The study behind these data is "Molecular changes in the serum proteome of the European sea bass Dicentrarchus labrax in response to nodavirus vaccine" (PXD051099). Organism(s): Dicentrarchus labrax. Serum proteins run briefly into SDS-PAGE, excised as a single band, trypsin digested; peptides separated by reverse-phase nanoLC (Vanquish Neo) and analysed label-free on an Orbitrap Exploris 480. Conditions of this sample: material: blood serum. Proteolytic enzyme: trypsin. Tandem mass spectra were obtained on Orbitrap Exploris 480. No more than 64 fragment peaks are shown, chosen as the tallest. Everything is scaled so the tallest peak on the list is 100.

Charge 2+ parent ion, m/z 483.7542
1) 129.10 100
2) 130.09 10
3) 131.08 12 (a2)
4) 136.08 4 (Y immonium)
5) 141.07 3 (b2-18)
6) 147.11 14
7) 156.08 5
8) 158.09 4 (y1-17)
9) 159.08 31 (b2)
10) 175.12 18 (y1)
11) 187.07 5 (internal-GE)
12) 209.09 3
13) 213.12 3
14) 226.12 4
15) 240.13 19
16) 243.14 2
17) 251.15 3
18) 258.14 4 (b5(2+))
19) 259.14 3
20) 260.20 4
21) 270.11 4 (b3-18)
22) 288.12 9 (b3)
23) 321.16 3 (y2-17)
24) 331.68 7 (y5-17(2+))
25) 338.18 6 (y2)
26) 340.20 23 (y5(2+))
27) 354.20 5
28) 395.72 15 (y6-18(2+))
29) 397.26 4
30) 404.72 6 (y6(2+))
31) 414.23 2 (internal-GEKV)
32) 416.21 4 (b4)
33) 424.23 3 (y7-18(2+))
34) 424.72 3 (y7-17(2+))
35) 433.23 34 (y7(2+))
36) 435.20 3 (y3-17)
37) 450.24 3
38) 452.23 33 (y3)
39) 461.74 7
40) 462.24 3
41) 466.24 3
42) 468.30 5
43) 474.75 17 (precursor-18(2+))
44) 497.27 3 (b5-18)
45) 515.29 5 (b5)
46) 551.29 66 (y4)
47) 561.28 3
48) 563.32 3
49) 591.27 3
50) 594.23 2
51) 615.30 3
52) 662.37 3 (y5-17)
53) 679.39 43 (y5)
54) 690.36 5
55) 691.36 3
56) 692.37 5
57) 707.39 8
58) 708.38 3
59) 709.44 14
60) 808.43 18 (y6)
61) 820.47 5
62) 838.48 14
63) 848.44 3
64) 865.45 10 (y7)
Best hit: TGEKVNYR [secure]
Theoretical neutral mass: 965.4930 Da; Matched intensity: 60%; Order not shown by the fragments: none
Likely co-fragmented peptide: KEALQHIK/2 at m/z 483.79, with 147.11 y1, 260.20 y2, 397.26 y3, 707.39 b6, 709.44 y6, 820.47 b7, 838.48 y7